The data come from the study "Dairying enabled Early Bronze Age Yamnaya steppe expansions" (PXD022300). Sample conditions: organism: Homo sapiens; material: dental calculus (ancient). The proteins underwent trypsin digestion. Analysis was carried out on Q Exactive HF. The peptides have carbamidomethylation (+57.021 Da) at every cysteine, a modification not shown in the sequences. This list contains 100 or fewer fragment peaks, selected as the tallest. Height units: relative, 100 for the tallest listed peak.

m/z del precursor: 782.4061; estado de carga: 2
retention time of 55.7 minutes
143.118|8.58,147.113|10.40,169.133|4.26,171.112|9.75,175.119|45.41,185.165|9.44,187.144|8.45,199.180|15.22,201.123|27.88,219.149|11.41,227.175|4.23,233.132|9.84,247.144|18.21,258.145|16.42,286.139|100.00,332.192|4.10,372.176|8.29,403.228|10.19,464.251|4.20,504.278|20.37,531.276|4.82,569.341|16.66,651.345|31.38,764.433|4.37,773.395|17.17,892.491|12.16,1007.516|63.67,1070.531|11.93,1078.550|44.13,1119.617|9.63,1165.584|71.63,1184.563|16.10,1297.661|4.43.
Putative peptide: GDLLSAN(deam)GAIFTAQGK (0.98)
Modified residues: deamidation on N7; Chemical formula: C68H110N18O24; Precursor mass error: +2.3 ppm; Share of listed intensity explained: 69%; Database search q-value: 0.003; Precursor neutral mass: 1562.798 Da
Peak labels:
y1+	147.113
int LL-CO	199.180
int LS	201.123
int LL	227.175
a3+	258.145
b3+	286.139
y3+	332.192
y4+	403.228
y5+	504.278
y6+	651.345
y7+	764.433
parent-H2O++	773.395
y9+	892.491
y10+	1007.516
y11+	1078.550
y12+	1165.584